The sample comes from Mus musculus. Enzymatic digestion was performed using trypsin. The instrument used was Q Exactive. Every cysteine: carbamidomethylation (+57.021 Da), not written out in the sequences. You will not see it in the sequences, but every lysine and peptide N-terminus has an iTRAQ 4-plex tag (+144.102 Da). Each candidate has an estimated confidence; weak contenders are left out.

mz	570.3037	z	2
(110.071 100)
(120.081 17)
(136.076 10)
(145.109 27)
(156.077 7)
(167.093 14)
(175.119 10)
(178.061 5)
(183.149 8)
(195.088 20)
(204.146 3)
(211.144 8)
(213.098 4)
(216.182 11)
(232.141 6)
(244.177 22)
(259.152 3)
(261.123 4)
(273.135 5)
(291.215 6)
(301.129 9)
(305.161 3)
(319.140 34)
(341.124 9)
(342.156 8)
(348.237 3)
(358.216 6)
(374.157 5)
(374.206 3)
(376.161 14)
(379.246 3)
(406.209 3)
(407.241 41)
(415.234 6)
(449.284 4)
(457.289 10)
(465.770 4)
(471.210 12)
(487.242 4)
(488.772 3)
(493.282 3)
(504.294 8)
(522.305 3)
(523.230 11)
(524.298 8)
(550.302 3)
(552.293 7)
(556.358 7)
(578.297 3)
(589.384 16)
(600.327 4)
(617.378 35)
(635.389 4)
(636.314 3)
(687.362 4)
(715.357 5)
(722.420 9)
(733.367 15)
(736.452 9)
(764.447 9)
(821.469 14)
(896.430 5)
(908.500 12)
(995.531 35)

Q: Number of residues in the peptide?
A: Peptide length = 8 residues.

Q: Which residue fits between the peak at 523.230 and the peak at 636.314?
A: The residue matching the gap of 113.084 is leucine or isoleucine (L/I), residue mass 113.084.

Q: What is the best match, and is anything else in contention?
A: VYPLFGHY 0.99

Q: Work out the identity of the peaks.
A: 110.071 -> H immonium; 120.081 -> F immonium; 136.076 -> Y immonium; 145.109 -> tag ion; 167.093 -> int GH-CO; 183.149 -> int PL-CO; 195.088 -> int GH; 211.144 -> int PL; 216.182 -> a1; 244.177 -> b1; 261.123 -> int YP; 301.129 -> y2-H2O; 319.140 -> y2; 342.156 -> int FGH; 374.206 -> int YPL; 376.161 -> y3; 379.246 -> a2; 407.241 -> b2; 415.234 -> int PLFG; 504.294 -> b3; 523.230 -> y4; 552.293 -> int PLFGH; 589.384 -> a4; 617.378 -> b4; 636.314 -> y5; 733.367 -> y6; 736.452 -> a5; 764.447 -> b5; 821.469 -> b6; 896.430 -> y7